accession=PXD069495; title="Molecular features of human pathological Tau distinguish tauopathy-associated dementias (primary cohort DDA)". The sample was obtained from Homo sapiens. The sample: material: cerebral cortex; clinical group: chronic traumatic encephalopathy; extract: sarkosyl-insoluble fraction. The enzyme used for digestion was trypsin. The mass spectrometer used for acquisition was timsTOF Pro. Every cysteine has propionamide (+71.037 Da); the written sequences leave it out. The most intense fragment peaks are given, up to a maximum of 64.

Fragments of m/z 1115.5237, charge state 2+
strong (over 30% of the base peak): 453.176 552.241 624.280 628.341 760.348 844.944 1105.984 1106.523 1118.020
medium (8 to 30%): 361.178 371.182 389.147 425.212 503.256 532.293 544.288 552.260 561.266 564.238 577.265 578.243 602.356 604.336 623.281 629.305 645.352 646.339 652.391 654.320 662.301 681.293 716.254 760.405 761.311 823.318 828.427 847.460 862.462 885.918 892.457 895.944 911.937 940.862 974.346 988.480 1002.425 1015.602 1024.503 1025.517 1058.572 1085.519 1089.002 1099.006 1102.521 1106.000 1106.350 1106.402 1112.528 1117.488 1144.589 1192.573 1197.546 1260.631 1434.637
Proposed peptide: HS[Formyl]AEVAGYQDSIGQLENDLR
P(correct): 15%
Lower-ranked matches: [Formyl]-HSAEVAGYQDSIGQLENDLR (prob. 10%)
Matched peaks, assuming the first:
b5 552.241
parent-H2O++ 1106.523
b4 453.176
b6 623.281
y10 1144.589
b7-H2O 662.301
b11-H2O++ 578.243